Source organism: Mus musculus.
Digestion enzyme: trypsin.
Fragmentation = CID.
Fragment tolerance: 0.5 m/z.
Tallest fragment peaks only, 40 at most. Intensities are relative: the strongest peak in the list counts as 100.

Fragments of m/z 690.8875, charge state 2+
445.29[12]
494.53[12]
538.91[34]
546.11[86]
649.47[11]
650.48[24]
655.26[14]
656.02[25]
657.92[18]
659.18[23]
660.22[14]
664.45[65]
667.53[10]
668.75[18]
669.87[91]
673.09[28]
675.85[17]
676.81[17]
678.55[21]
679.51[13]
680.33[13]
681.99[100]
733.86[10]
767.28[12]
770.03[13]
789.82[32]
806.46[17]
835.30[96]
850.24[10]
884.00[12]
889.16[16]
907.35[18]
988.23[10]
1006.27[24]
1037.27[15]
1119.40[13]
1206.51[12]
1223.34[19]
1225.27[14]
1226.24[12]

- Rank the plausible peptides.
  (tmt)-NSDLFTVLSR, 0.99

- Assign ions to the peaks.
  {"precursor-H2O^2+": 681.99, "y7": 835.30, "b3": 546.11, "b7": 1006.27, "b4": 659.18, "b6": 907.35, "y9": 1037.27, "b8": 1119.40, "b9": 1206.51}

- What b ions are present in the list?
  b3, b4, b6, b7, b8 and b9.

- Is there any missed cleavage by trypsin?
  Missed sites: 0.